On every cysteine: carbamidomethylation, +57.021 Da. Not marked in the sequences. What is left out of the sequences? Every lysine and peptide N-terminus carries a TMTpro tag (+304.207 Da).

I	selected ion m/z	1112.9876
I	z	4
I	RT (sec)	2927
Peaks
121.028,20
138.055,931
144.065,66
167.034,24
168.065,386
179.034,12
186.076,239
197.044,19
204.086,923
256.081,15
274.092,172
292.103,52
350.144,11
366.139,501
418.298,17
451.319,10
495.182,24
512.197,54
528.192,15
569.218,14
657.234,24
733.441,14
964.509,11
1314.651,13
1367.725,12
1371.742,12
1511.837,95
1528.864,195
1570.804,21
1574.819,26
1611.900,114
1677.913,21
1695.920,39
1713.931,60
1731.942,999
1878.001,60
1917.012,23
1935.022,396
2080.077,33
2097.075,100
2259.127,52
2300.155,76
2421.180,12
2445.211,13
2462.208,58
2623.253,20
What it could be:
  LSVECAN(+2919.04)K selected as M+1	90%
PTMs: an N-glycan of composition HexNAc6Hex6Fuc1NeuAc2 on N7; Elemental formula: C165[13C]14H297N21[15N]4O100S; Calculated mass: 4446.8995 Da; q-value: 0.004; Protein match: Synaptophysin (Syp, P07825); Position in protein: 47-54; Species: Rattus norvegicus; Residues whose order the peaks leave open: S2-E4, C5-A6
Marked peaks: HexNAc fragment 138.055, HexNAc fragment 144.065, HexNAc-2H2O 168.065, HexNAc-H2O 186.076, HexNAc 204.086, NeuAc-H2O 274.092, NeuAc 292.103, HexHexNAc 366.139, b1 418.298, y1 451.319, HexHexNAcFuc 512.197, Hex2HexNAc 528.192, HexHexNAcNeuAc 657.234, b4 733.441, b6 964.509, Y0 1528.864, Y1 1731.942, Y1+Fuc 1878.001, Y2 1935.022, Y3 2097.075, Y4 2259.127, Y5 2421.180

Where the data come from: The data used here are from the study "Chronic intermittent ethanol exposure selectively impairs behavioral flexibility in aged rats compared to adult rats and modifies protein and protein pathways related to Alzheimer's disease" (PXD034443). Species sampled: Rattus norvegicus. Proteolytic enzyme: trypsin. These spectra were measured on Q Exactive HF.